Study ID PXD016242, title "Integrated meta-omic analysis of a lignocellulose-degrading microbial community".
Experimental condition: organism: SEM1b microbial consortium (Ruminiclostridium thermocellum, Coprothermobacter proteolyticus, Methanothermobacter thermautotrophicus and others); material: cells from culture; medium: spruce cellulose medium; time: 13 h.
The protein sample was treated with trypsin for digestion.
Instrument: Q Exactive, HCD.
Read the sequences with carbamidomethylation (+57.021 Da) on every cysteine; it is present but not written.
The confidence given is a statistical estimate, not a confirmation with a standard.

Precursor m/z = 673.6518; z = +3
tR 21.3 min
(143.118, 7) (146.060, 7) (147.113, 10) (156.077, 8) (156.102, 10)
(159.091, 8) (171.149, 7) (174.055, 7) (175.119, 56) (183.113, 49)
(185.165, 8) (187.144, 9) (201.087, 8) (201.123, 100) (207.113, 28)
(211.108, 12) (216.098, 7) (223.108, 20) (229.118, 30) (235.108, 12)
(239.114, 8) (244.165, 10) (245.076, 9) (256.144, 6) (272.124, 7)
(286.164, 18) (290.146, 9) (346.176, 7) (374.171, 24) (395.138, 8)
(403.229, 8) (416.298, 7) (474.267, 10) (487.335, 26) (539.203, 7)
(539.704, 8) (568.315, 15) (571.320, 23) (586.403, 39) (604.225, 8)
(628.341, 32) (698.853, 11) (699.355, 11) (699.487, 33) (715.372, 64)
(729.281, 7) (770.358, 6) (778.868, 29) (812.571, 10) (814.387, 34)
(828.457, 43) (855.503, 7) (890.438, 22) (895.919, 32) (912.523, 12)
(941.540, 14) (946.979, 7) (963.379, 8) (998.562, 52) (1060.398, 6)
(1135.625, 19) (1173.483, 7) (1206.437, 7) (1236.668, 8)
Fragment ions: 175.119: y1+ +R, 290.146: y2+ +D, 403.229: y3+ +I, 474.267: y4+ +A, 571.320: y5+ +P, 286.164: y5++, 628.341: y6+ +G, 715.372: y7+ +S, 828.457: y8+ +L, 941.540: y9+ +L, 998.562: y10+ +G, 1135.625: y11+ +H, 568.315: y11++, 1236.668: y12+ +T, 698.853: y13++ +C, 778.868: y14++ +C, 814.387: y15++ +A, 895.919: y16++ +Y, 229.118: b2+ +EV, 539.704: b9++, 770.358: y14-NH3++, 211.108: b2-H2O+, 374.171: b3-H2O+, 1060.398: b9-H2O+, 1173.483: b10-H2O+, 201.123: a2+, 207.113: YA-CO internal, 235.108: YA internal, 239.114: TH internal, 395.138: YAC internal, 699.355: y13++ isotope
Best candidate: EVYACCTHGLLSGPAIDR - 99%
Mods: only the fixed ones
Elemental formula: C85H135N25O28S2
Monoisotopic mass: 2017.9350 Da
Precursor mass error: -0.7 ppm
Backbone bonds with an ion: 16 of 17
From protein: Ribose-phosphate pyrophosphokinase (prs, A3DIQ0)
Location: 247-264
Order not shown by the fragments: E1-V2
Probable co-eluting peptide: M(ox)GHM(ox)GSVTEDELLVALKR (3+), giving 416.298: y3+, 487.335: y4+, 586.403: y5+, 699.487: y6+, 812.571: y7+, 1206.437: b11+